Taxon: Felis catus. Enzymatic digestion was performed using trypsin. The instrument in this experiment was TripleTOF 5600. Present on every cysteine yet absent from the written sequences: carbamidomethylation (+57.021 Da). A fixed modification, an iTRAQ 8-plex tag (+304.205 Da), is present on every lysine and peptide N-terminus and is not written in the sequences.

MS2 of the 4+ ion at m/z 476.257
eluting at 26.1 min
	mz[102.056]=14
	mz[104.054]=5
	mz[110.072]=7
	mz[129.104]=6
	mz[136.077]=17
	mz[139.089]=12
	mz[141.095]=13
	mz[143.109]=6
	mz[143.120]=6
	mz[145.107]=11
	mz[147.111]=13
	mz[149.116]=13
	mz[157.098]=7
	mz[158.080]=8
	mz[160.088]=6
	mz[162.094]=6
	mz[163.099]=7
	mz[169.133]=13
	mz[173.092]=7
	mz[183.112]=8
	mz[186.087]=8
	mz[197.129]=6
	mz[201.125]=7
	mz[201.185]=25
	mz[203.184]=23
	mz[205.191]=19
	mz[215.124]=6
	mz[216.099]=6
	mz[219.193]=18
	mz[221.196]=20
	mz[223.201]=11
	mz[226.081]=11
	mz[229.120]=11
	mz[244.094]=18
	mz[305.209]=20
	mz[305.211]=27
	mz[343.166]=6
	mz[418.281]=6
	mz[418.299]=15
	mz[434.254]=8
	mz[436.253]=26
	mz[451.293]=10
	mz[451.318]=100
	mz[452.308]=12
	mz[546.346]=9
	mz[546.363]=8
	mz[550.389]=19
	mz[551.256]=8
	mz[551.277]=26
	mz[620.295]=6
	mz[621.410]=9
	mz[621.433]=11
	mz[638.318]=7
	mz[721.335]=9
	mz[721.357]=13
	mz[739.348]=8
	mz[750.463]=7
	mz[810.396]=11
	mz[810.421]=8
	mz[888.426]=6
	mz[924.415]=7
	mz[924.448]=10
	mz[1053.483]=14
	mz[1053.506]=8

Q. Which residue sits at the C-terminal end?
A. K = lysine.

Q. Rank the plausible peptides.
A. MDSTANEVEAVK, firm, 99%

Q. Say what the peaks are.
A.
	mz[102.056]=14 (imm. E)
	mz[104.054]=5 (imm. M)
	mz[110.072]=7 (?)
	mz[129.104]=6 (?)
	mz[136.077]=17 (?)
	mz[139.089]=12 (?)
	mz[141.095]=13 (?)
	mz[143.109]=6 (?)
	mz[143.120]=6 (?)
	mz[145.107]=11 (?)
	mz[147.111]=13 (?)
	mz[149.116]=13 (?)
	mz[157.098]=7 (?)
	mz[158.080]=8 (?)
	mz[160.088]=6 (?)
	mz[162.094]=6 (?)
	mz[163.099]=7 (?)
	mz[169.133]=13 (?)
	mz[173.092]=7 (?)
	mz[183.112]=8 (?)
	mz[186.087]=8 (?)
	mz[197.129]=6 (?)
	mz[201.125]=7 (?)
	mz[201.185]=25 (?)
	mz[203.184]=23 (?)
	mz[205.191]=19 (?)
	mz[215.124]=6 (?)
	mz[216.099]=6 (?)
	mz[219.193]=18 (?)
	mz[221.196]=20 (?)
	mz[223.201]=11 (?)
	mz[226.081]=11 (?)
	mz[229.120]=11 (?)
	mz[244.094]=18 (?)
	mz[305.209]=20 (?)
	mz[305.211]=27 (whole tag)
	mz[343.166]=6 (?)
	mz[418.281]=6 (?)
	mz[418.299]=15 (?)
	mz[434.254]=8 (?)
	mz[436.253]=26 (b1)
	mz[451.293]=10 (?)
	mz[451.318]=100 (y1)
	mz[452.308]=12 (?)
	mz[546.346]=9 (?)
	mz[546.363]=8 (?)
	mz[550.389]=19 (y2)
	mz[551.256]=8 (?)
	mz[551.277]=26 (b2)
	mz[620.295]=6 (b3-H2O)
	mz[621.410]=9 (?)
	mz[621.433]=11 (y3)
	mz[638.318]=7 (b3)
	mz[721.335]=9 (?)
	mz[721.357]=13 (b4-H2O)
	mz[739.348]=8 (b4)
	mz[750.463]=7 (y4)
	mz[810.396]=11 (b5)
	mz[810.421]=8 (?)
	mz[888.426]=6 (?)
	mz[924.415]=7 (?)
	mz[924.448]=10 (b6)
	mz[1053.483]=14 (b7)
	mz[1053.506]=8 (?)

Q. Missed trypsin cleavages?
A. No.

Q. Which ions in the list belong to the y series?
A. y1, y2, y3 and y4.

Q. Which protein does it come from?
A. Protein disulfide-isomerase (P4HB, A0ABI7YP54), residues 427 to 438.

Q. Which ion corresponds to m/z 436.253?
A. The peak at m/z 436.253 is b1: the first residue (M), charge 1+.